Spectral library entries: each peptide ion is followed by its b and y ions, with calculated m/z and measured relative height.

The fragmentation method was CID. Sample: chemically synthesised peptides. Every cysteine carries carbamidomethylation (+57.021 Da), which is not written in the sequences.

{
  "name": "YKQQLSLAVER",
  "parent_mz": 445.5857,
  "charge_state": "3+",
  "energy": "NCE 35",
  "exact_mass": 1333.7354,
  "MZ": [152.5844,175.1190,202.1186,210.6157,237.6372,274.6450,292.1656,294.1792,304.1616,331.1870,337.6952,374.7030,394.2372,403.2299,420.2242,431.2451,458.2665,466.7636,474.2671,516.2979,522.2958,548.2827,580.8192,586.3433,587.3511,661.3668,674.3832,748.3988,787.4672,861.4828,915.5258,932.5200],
  "y": [1,3,2,1,6,3,5,16,18,28,10,27,5,63,2,40,13,23,100,9,5,7,2,5,46,9,37,13,3,3,1,1],
  "label": ["y2^2","y1","y3^2","b3^2","y4^2","b4^2","b2","y5^2","y2","b5^2","y6^2","b6^2","y7^2","y3","b3","b7^2","y8^2","b8^2","y4","b9^2","y9^2","b4","b10^2","y10^2","y5","b5","y6","b6","y7","b7","y8","b8"]
}

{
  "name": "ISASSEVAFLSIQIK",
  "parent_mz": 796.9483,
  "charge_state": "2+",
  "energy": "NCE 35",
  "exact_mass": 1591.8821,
  "MZ": [260.1969,272.1605,359.1925,388.2554,446.2245,460.2842,501.3395,509.8184,574.3397,575.2672,588.3715,617.8557,661.3718,674.3356,696.8903,701.4556,740.4063,745.3727,848.5240,892.4411,919.5612,1005.5251,1018.6295,1092.5571,1147.6721,1205.6412,1234.7042,1321.7362,1333.6998,1392.7733,1446.7838,1479.8053],
  "y": [5,1,2,17,2,1,47,1,2,5,100,1,2,14,3,46,6,20,76,22,80,40,37,16,13,8,12,9,11,4,15,1],
  "label": ["y2","b3","b4","y3","b5","y8^2","y4","y9^2","y10^2","b6","y5","y11^2","y12^2","b7","y13^2","y6","y14^2","b8","y7","b9","y8","b10","y9","b11","y10","b12","y11","y12","b13","y13","b14","y14"]
}

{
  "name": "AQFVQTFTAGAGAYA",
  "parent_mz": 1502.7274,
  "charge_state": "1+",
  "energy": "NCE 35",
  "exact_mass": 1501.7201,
  "MZ": [446.2398,509.2354,574.2984,675.3461,681.3203,822.4145,828.3887,923.4622,929.4363,994.4993,1051.5208,1057.4949,1122.5579,1156.5634,1179.5793,1250.6165,1303.6317,1413.6797],
  "y": [1,1,3,2,4,13,5,14,4,31,18,7,52,1,18,82,2,100],
  "label": ["b4","y6","b5","b6","y8","b7","y9","b8","y10","b9","b10","y11","b11","y12","b12","b13","y13","b14"]
}

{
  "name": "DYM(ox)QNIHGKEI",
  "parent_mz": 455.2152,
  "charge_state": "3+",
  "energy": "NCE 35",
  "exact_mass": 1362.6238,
  "MZ": [132.1019,195.1234,261.1445,279.0975,292.1635,348.7056,389.2395,405.7271,426.1329,446.2609,459.6924,469.7563,488.2031,543.2740,552.2505,554.1915,583.3198,616.7719,624.8057,668.2344,696.4039,781.3185,810.4468,918.3774,938.5054],
  "y": [1,1,3,13,3,4,4,13,12,23,1,51,2,100,2,2,6,4,2,1,1,1,1,1,1],
  "label": ["y1","y3^2","y2","b2","y5^2","y6^2","y3","y7^2","b3","y4","b7^2","y8^2","b8^2","y9^2","b9^2","b4","y5","b10^2","y10^2","b5","y6","b6","y7","b7","y8"]
}

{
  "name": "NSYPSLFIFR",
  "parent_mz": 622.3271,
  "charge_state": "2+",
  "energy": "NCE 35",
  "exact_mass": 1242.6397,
  "MZ": [175.1190,202.0822,322.1874,348.2156,365.1456,435.2714,440.2580,462.1983,521.7897,549.2303,565.3057,582.3398,662.3144,695.4239,782.4559,809.3828,879.5087,922.4669,1042.5720,1069.5353,1129.6040],
  "y": [1,3,3,7,40,4,8,1,21,1,1,6,2,1,3,1,100,1,8,1,1],
  "label": ["y1","b2","y2","y5^2","b3","y3","y7^2","b4","y8^2","b5","y9^2","y4","b6","y5","y6","b7","y7","b8","y8","b9","y9"]
}

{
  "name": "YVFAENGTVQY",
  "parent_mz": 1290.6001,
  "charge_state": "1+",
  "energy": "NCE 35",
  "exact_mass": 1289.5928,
  "MZ": [409.2082,410.2074,481.2445,510.2558,567.2773,610.2871,681.3203,724.3301,781.3515,810.3629,881.4000,882.3992,981.4677,1028.4684,1109.5262,1127.5367],
  "y": [2,3,4,2,3,11,16,14,12,12,13,27,100,26,98,3],
  "label": ["y3","b3","b4","y4","y5","b5","y6","b6","b7","y7","y8","b8","b9","y9","b10","y10"]
}

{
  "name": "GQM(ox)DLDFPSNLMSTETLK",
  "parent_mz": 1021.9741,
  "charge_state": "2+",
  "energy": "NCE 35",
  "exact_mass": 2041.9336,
  "MZ": [333.1227,361.2445,448.1497,490.2871,561.2337,562.2868,591.3348,676.2607,678.3668,684.3474,798.4029,809.4073,823.3291,855.9164,920.3818,922.4914,1007.4139,1036.5343,1121.4568,1123.5664,1220.6191,1234.5409,1365.5813,1367.6875,1452.6134,1482.7145,1553.6610,1595.7986,1682.7036,1710.8254,1783.7513,1857.8608,1896.8354],
  "y": [1,2,2,2,6,1,2,10,12,1,1,10,36,1,3,6,1,3,2,4,100,5,6,37,1,20,1,4,2,3,1,1,2],
  "label": ["b3","y3","b4","y4","b5","y10^2","y5","b6","y6","y12^2","y14^2","y7","b7","y15^2","b8","y8","b9","y9","b10","y10","y11","b11","b12","y12","b13","y13","b14","y14","b15","y15","b16","y16","b17"]
}

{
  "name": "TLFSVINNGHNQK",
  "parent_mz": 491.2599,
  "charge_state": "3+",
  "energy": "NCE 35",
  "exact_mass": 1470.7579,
  "MZ": [138.0893,147.1128,195.1108,215.1390,275.1714,292.1510,349.1725,362.2074,389.2143,406.1939,449.2395,462.7359,512.2701,526.2732,542.2827,548.3079,555.7861,583.2947,599.3042,629.3204,661.3920,663.3335,685.8624,697.3376,775.4349,811.3806,924.4646,1083.5582],
  "y": [1,1,1,14,1,1,1,2,1,2,1,7,2,1,1,1,11,1,1,100,1,1,1,1,1,1,1,1],
  "label": ["y2^2","y1","y3^2","b2","y2","y5^2","y6^2","b3","y3","y7^2","b4","y8^2","y9^2","y4","b10^2","b5","y10^2","y5","b11^2","y11^2","b6","b12^2","y12^2","y6","b7","y7","y8","b10"]
}

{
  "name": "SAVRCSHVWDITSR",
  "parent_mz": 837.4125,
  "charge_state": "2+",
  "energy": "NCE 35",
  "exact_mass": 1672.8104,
  "MZ": [258.1448,262.1510,363.1987,399.6874,414.2459,449.2216,476.2827,507.2618,542.2613,574.2766,591.3097,599.7747,630.7932,656.3168,661.3086,706.8406,708.8437,750.3566,758.3779,777.3890,798.3676,876.4574,897.4360,1013.5163,1083.5153,1100.5483,1198.5422,1260.5790,1311.6262,1412.6740,1416.6801,1499.7059,1515.7485],
  "y": [1,1,3,2,5,4,66,1,3,5,8,21,1,6,3,2,4,5,3,14,9,6,12,8,8,12,100,12,4,1,1,2,1],
  "label": ["b3","y2","y3","b7^2","b4","b8^2","y4","y8^2","b9^2","b5","y5","b10^2","y10^2","b11^2","b6","b12^2","y11^2","b13^2","y12^2","y6","b7","y7","b8","y8","b9","y9","b10","y10","b11","b12","y11","b13","y12"]
}

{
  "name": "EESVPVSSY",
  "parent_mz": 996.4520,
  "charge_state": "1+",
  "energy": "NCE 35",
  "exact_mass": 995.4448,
  "MZ": [346.1245,356.1452,445.1929,455.2137,542.2457,552.2664,641.3141,651.3348,728.3461,738.3668,815.3781,867.4094],
  "y": [1,3,1,2,2,100,4,3,2,2,4,1],
  "label": ["b3","y3","b4","y4","b5","y5","b6","y6","b7","y7","b8","y8"]
}